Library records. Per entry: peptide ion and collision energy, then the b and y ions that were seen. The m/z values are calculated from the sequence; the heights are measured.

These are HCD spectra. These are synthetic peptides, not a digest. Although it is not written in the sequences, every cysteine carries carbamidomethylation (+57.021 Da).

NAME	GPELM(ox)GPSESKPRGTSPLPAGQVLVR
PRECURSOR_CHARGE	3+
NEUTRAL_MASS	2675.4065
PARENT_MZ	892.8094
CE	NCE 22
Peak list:
155.081, 0.09 [b2]
175.119, 0.10 [y1]
284.124, 0.35 [b3]
397.208, 0.18 [b4]
420.259, 0.04 [y8 2+]
544.244, 0.36 [b5]
601.265, 0.11 [b6]
691.840, 0.06 [b13 2+]
770.875, 0.07 [b15 2+]
774.454, 0.48 [y15 2+]
814.391, 0.17 [b16 2+]
838.502, 0.08 [y16 2+]
839.510, 0.24 [y8]
882.018, 0.36 [y17 2+]
914.392, 0.08 [b9]
919.459, 0.22 [b18 2+]
1038.582, 0.43 [y20 2+]
1049.647, 0.08 [y10]
1067.092, 1.00 [y21 2+]
1129.519, 0.09 [b11]
1136.679, 0.05 [y11]
1140.610, 0.45 [y22 2+]
1251.655, 0.05 [b25 2+]
1261.673, 0.05 [y24 2+]

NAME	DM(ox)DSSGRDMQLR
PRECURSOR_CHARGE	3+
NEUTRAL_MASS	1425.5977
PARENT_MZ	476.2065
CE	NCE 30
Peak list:
175.119, 0.05 [y1]
263.070, 0.06 [b2]
288.203, 0.01 [y2]
378.097, 0.02 [b3]
409.719, 0.01 [y6 2+]
416.262, 0.03 [y3]
438.229, 0.07 [y7 2+]
481.745, 0.20 [y8 2+]
525.261, 0.52 [y9 2+]
547.302, 0.04 [y4]
582.775, 1.00 [y10 2+]
656.293, 0.02 [y11 2+]
662.329, 0.02 [y5]

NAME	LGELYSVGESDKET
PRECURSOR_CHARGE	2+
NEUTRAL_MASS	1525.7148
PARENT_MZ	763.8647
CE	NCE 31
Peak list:
120.066, 0.04 [y1]
171.113, 0.31 [b2]
249.108, 0.01 [y2]
300.155, 1.00 [b3]
377.203, 0.13 [y3]
413.239, 0.19 [b4]
432.701, 0.01 [y8 2+]
476.217, 0.01 [y9 2+]
492.230, 0.06 [y4]
557.749, 0.01 [y10 2+]
576.303, 0.03 [b5]
579.262, 0.15 [y5]
614.291, 0.01 [y11 2+]
663.335, 0.02 [b6]
704.336, 0.01 [b13 2+]
708.305, 0.04 [y6]
762.403, 0.01 [b7]
765.326, 0.37 [y7]
819.425, 0.01 [b8]
864.395, 0.14 [y8]
948.467, 0.01 [b9]
951.427, 0.35 [y9]
1114.490, 0.29 [y10]
1150.526, 0.01 [b11]
1227.574, 0.08 [y11]
1278.621, 0.01 [b12]
1356.617, 0.02 [y12]
1407.664, 0.01 [b13]
1413.638, 0.06 [y13]

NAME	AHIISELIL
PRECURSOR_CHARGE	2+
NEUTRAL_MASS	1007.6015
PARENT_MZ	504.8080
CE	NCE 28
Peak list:
132.102, 0.25 [y1]
209.103, 0.04 [b2]
245.186, 0.15 [y2]
322.187, 0.12 [b3]
326.177, 0.01 [b6 2+]
382.719, 0.03 [b7 2+]
435.271, 0.09 [b4]
522.303, 0.03 [b5]
651.346, 0.48 [b6]
764.430, 1.00 [b7]
877.514, 0.14 [b8]

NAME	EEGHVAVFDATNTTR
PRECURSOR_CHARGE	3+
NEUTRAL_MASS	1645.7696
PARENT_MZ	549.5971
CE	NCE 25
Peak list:
175.119, 0.11 [y1]
259.092, 0.07 [b2]
276.167, 0.09 [y2]
296.656, 0.19 [y5 2+]
361.677, 0.17 [b7 2+]
377.214, 0.34 [y3]
463.222, 0.11 [y8 2+]
491.257, 0.96 [y4]
492.725, 0.27 [b9 2+]
528.243, 0.27 [b10 2+]
552.241, 0.07 [b5]
592.305, 1.00 [y5]
623.278, 0.32 [b6]
663.342, 0.49 [y6]
722.347, 0.77 [b7]
778.369, 0.63 [y7]
869.415, 0.12 [b8]
925.437, 0.21 [y8]
984.442, 0.20 [b9]
1055.479, 0.09 [b10]

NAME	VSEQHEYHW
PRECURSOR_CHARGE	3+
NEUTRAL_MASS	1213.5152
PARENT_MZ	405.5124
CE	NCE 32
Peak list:
187.108, 0.09 [b2]
205.097, 0.75 [y1]
342.156, 1.00 [y2]
386.164, 0.24 [y5 2+]
450.193, 0.08 [y6 2+]
505.219, 0.38 [y3]
505.720, 0.13 [b8 2+]
514.715, 0.07 [y7 2+]
558.231, 0.53 [y8 2+]
634.262, 0.30 [y4]
771.321, 0.48 [y5]
899.379, 0.09 [y6]

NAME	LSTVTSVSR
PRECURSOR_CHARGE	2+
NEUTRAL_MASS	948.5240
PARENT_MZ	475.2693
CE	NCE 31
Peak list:
175.119, 0.16 [y1]
201.123, 0.35 [b2]
262.151, 0.05 [y2]
302.171, 0.05 [b3]
361.219, 0.05 [y3]
448.251, 0.23 [y4]
549.299, 1.00 [y5]
648.367, 0.31 [y6]
749.415, 0.54 [y7]
836.447, 0.35 [y8]

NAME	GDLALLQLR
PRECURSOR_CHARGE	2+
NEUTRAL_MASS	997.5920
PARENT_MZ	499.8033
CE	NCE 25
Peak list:
173.056, 0.07 [b2]
175.119, 0.11 [y1]
265.176, 0.01 [y4 2+]
286.140, 0.86 [b3]
288.203, 0.19 [y2]
321.719, 0.07 [y5 2+]
357.177, 0.56 [b4]
357.237, 0.03 [y6 2+]
413.779, 0.16 [y7 2+]
416.262, 0.48 [y3]
470.261, 0.24 [b5]
529.346, 1.00 [y4]
583.345, 0.05 [b6]
642.430, 0.90 [y5]
711.404, 0.01 [b7]
713.467, 0.57 [y6]
824.488, 0.01 [b8]
826.551, 0.05 [y7]

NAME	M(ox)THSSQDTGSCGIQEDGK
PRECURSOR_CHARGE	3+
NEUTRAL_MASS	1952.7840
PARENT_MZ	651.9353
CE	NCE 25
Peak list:
147.113, 0.02 [y1]
204.134, 0.17 [y2]
288.635, 0.03 [y5 2+]
319.161, 0.16 [y3]
344.640, 0.03 [b6 2+]
345.177, 0.06 [y6 2+]
373.688, 0.03 [y7 2+]
386.149, 0.03 [b3]
402.153, 0.16 [b7 2+]
448.204, 0.29 [y4]
452.677, 0.40 [b8 2+]
453.703, 0.50 [y8 2+]
473.181, 0.03 [b4]
481.188, 0.25 [b9 2+]
497.219, 0.24 [y9 2+]
524.704, 0.29 [b10 2+]
525.730, 0.15 [y10 2+]
560.213, 0.03 [b5]
576.253, 0.68 [y11 2+]
576.262, 0.68 [y5]
604.719, 0.09 [b11 2+]
633.230, 0.24 [b12 2+]
688.272, 0.11 [b6]
689.346, 0.17 [y6]
689.772, 0.15 [b13 2+]
746.368, 1.00 [y7]
753.801, 0.07 [b14 2+]
803.299, 0.26 [b7]
818.322, 0.07 [b15 2+]
875.836, 0.04 [b16 2+]
904.346, 0.21 [b8]
906.399, 0.53 [y8]
961.368, 0.22 [b9]
993.431, 0.22 [y9]
1048.400, 0.19 [b10]
1050.452, 0.42 [y10]
1151.500, 0.06 [y11]
1208.431, 0.04 [b11]
1265.452, 0.10 [b12]
1266.527, 0.04 [y12]
1378.536, 0.04 [b13]

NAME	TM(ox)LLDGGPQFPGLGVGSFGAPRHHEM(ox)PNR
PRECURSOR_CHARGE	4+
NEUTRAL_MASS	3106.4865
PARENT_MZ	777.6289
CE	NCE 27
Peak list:
175.119, 0.11 [y1]
249.090, 0.15 [b2]
362.174, 0.21 [b3]
475.258, 0.08 [b4]
533.250, 0.04 [y4]
590.285, 0.14 [b5]
647.307, 0.08 [b6]
659.315, 0.11 [y11 2+]
678.003, 1.00 [y19 3+]
704.328, 0.22 [b7]
727.025, 0.17 [y20 3+]
732.849, 0.09 [y12 2+]
776.365, 0.14 [y13 2+]
804.876, 0.44 [y14 2+]
854.410, 0.14 [y15 2+]
878.419, 0.12 [y25 3+]
882.921, 0.48 [y16 2+]
929.440, 0.24 [b9]
939.463, 0.11 [y17 2+]
967.974, 0.20 [y18 2+]
1016.500, 0.95 [y19 2+]
1076.508, 0.17 [b10]
1090.034, 0.11 [y20 2+]

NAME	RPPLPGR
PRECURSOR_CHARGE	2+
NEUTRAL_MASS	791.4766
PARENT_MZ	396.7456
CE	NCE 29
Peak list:
175.119, 0.31 [y1]
254.161, 0.05 [b2]
270.169, 0.05 [y5 2+]
318.695, 0.40 [y6 2+]
329.193, 0.13 [y3]
442.277, 0.07 [y4]
464.298, 0.32 [b4]
539.330, 0.38 [y5]
618.372, 0.16 [b6]
636.383, 1.00 [y6]